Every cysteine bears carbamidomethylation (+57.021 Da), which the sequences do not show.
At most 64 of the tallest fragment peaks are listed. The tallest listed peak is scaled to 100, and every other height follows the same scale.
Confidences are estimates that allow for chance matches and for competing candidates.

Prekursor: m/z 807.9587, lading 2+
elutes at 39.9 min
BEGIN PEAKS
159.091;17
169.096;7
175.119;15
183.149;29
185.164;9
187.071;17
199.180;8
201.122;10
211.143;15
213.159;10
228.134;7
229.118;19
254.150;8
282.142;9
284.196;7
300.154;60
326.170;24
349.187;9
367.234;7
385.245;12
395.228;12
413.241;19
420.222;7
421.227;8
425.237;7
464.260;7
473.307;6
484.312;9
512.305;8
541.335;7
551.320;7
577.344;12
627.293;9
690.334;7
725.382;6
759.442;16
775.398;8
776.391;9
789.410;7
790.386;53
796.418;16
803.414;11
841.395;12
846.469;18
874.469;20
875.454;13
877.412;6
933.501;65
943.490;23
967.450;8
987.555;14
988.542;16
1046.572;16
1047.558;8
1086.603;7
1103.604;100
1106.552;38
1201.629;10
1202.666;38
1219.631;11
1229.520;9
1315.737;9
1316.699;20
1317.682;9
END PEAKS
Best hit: EGLLVGISSGASAAAAIK 99%
PTMs: none | Elemental formula: C70H123N19O24 | Monoisotopic mass: 1613.8988 Da | Share of listed intensity explained: 45% | Bonds covered: 9 of 17 | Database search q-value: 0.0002
Peak labels:
BEGIN PEAKS
159.091;17 ?
169.096;7 ?
175.119;15 ?
183.149;29 ?
185.164;9 int(LV-CO)
187.071;17 b2
199.180;8 ?
201.122;10 int(IS)
211.143;15 ?
213.159;10 int(LV)
228.134;7 ?
229.118;19 ?
254.150;8 ?
282.142;9 b3-H2O
284.196;7 int(GLL)
300.154;60 b3
326.170;24 ?
349.187;9 ?
367.234;7 ?
385.245;12 y4-NH3
395.228;12 b4-H2O
413.241;19 b4
420.222;7 ?
421.227;8 ?
425.237;7 ?
464.260;7 ?
473.307;6 y5
484.312;9 a5
512.305;8 b5
541.335;7 ?
551.320;7 b6-H2O
577.344;12 ?
627.293;9 ?
690.334;7 ?
725.382;6 ?
759.442;16 y9
775.398;8 ?
776.391;9 ?
789.410;7 ?
790.386;53 ?
796.418;16 ?
803.414;11 ?
841.395;12 ?
846.469;18 y10
874.469;20 ?
875.454;13 ?
877.412;6 ?
933.501;65 y11
943.490;23 ?
967.450;8 ?
987.555;14 ?
988.542;16 ?
1046.572;16 y12
1047.558;8 ?
1086.603;7 ?
1103.604;100 y13
1106.552;38 ?
1201.629;10 ?
1202.666;38 y14
1219.631;11 ?
1229.520;9 ?
1315.737;9 y15
1316.699;20 ?
1317.682;9 ?
END PEAKS
Likely interfering peptide: IDAPIYFANTSYIK (2+, m/z 808.42): b2 229.12, y6 725.38, y7 796.42, y8 943.49, b10 1106.55, y10 1219.63

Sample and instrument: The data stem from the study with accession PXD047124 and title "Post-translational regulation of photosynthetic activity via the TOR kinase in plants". The sample analysed here came from Nicotiana benthamiana. The sample: material: leaf; treatment: biotin labelling; time: 30 min; extract: streptavidin enrichment of biotinylated proteins. Proteins were proteolysed with trypsin. Data were collected with HCD fragmentation on Q Exactive.